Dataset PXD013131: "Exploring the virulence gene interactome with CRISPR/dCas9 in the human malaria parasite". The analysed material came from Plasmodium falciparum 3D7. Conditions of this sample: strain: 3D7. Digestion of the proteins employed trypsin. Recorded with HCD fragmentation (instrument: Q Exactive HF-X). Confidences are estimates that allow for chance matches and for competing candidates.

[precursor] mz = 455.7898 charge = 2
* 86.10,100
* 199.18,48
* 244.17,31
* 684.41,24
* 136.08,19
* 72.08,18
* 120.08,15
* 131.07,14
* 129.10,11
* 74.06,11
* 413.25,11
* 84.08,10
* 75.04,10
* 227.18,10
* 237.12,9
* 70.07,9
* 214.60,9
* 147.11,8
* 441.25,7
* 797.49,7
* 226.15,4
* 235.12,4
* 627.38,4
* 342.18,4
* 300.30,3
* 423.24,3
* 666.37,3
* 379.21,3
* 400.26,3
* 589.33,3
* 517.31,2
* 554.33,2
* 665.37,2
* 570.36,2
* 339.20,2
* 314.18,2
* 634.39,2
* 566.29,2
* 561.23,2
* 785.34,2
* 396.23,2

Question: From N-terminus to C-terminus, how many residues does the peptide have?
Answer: The peptide has 10 residues.

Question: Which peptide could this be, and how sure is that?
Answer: ILGGGIGVPK (prob. 0.99)

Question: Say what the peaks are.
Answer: 70.07 = immonium P; 72.08 = immonium V; 84.08 = immonium K-NH3; 86.10 = immonium L/I; 129.10 = y1-H2O+; 147.11 = y1+; 199.18 = a2+; 226.15 = y2-H2O+; 227.18 = b2+; 244.17 = y2+; 400.26 = y4+; 570.36 = y6+; 627.38 = y7+; 684.41 = y8+; 797.49 = y9+

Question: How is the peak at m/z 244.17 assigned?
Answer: The annotation at m/z 244.17 is y2+, which stands for the last 2 residues (PK), charge 1+.

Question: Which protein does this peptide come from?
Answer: Casein kinase I (CK1, Q8IHZ9), residues 58 to 67.

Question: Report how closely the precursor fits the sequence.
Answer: The theoretical m/z is 455.7897, which gives an error of +0.3 ppm.

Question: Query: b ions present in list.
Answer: b2.